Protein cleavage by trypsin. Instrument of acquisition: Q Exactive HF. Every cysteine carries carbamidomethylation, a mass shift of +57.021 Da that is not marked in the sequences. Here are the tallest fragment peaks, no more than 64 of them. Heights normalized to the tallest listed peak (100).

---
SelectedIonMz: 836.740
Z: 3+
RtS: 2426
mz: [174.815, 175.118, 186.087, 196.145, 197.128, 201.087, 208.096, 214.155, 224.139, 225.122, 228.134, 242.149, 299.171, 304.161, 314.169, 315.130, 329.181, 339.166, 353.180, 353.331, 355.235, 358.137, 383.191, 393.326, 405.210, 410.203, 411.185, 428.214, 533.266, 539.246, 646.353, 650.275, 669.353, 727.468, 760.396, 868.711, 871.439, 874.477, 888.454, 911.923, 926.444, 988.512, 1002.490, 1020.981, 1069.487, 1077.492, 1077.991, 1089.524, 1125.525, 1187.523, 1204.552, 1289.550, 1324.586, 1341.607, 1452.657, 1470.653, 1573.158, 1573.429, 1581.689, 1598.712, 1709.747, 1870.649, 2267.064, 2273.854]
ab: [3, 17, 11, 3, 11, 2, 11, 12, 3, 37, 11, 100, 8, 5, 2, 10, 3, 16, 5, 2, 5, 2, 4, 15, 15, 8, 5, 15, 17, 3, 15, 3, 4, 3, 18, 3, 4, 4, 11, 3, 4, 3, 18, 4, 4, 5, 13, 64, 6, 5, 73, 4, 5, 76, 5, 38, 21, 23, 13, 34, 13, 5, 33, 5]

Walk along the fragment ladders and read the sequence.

The 3+ precursor at m/z 836.740 corresponds to a neutral mass of 2507.198 Da.

Take water plus a proton (19.018) as the start and read the y series from the C-terminus:
y1 175.118: +156.100 = R
y2 304.161: +129.043 = E
y3 405.210: +101.049 = T
y4 533.266: +128.056 = Q
y5 646.353: +113.087 = L/I
y6 760.396: +114.043 = N
y7 888.454: +128.058 = Q
y8 1002.490: +114.036 = N
y9 1089.524: +87.034 = S
y10 1204.552: +115.028 = D
y11 1341.607: +137.055 = H
y12 1470.653: +129.046 = E
y13 1598.712: +128.059 = Q
y? 2267.064: +668.352 = an unread stretch
How far from the last y ion to MH+? 241.14 = a gap, perhaps L/I + Q

b ladder, read from the N-terminal end, beginning with a proton (1.007):
b2 242.149: +241.142 = a gap, perhaps L/I + Q
b3 355.235: +113.086 = L/I
b? 669.353: +314.118 = a gap, perhaps Q + W

b 669.353 plus y 1598.712 differs from the neutral mass plus two protons by 241.15 = a gap, perhaps L/I + Q

These singly charged ions give only part of the sequence: <gap 241.142>L<gap 314.118><gap 241.15>QEHDSNQNLQTER. L = Leu or Ile.

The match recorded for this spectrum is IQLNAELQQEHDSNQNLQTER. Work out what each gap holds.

241.142: IQ, 241.143 by calculation
314.118: NAE, 314.123 by calculation
241.15: LQ, 241.143 by calculation
Peptide mass: 2507.200 Da (calculated).

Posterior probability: 99%
Fragment assignments: 175.118 y1, 304.161 y2, 405.210 y3, 533.266 y4, 646.353 y5, 760.396 y6, 888.454 y7, 1002.490 y8, 1089.524 y9, 1204.552 y10, 1341.607 y11, 1470.653 y12, 1598.712 y13, 1077.492 y18^2, 2267.064 y19, 242.149 b2, 355.235 b3, 669.353 b6, 1187.523 y10-17, 1324.586 y11-17, 1452.657 y12-18, 1581.689 y13-17, 1709.747 y14-17, 911.923 y15-17^2, 1125.525 y19-17^2, 224.139 b2-18, 225.122 b2-17, 214.155 a2, 186.087 internal-NA, 201.087 internal-AE, 228.134 internal-LN, 299.171 internal-LNA, 314.169 internal-AEL, 315.130 internal-NAE, 428.214 internal-LNAE